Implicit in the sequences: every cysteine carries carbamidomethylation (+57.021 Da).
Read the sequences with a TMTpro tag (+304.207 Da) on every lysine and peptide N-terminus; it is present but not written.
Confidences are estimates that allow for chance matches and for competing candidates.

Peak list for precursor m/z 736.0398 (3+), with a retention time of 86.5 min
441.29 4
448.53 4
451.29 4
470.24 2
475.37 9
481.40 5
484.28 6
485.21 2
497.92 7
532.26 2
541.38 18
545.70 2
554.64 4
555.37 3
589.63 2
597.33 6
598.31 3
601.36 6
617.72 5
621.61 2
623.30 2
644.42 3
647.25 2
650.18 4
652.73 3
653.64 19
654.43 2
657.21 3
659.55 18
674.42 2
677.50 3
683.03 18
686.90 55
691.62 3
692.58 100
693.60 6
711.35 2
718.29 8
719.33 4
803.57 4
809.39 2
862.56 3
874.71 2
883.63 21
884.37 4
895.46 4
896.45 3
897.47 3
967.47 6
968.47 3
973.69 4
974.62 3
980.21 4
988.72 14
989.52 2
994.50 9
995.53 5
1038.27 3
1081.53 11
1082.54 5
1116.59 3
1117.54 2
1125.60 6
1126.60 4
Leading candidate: YEPDSANPDALQCPIVL
Assignment confidence: high
Chemical formula: C91[13C]7H153N21[15N]2O32S
Precursor error: +1.2 ppm
Share of listed intensity explained: 27%
Precursor neutral mass: 2205.098 Da
Residues the ladder does not order: Y1-E2, P3-D4, S5-A6, P8-A10, L11-Q12, P14-I15, V16-L17
Annotation:
- 883.63: b13(2+)
- 541.38: b7(2+)
- 683.03: b10(2+)
- 988.72: b15(2+)
- 1081.53: b7
- 967.47: b6
- 601.36: y5
- 597.33: b2
- 1125.60: y10
- 1082.54: b7 M+1
- 1126.60: y10 M+1
- 441.29: y4
- 598.31: b2 M+1
- 968.47: b6 M+1
- 711.35: y6-H2O
- 809.39: b4

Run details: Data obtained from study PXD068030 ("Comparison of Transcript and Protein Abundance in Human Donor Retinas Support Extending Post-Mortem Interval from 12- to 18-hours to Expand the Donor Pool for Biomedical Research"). In terms of species, the sample is from Homo sapiens. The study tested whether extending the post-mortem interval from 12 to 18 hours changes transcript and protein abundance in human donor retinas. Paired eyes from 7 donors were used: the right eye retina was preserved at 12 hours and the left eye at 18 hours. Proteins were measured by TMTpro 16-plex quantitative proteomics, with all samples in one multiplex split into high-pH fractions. Conditions of this sample: material: retina (macular punch inferior to fovea); mixed in multiplex: post-mortem interval 12 h and 18 h, 7 donors; fraction: high pH fraction 20% acetonitrile. Protease used: trypsin. Precursors were fragmented using CID; instrument: Orbitrap Eclipse. The fragment scans are low resolution (about ±0.5 m/z).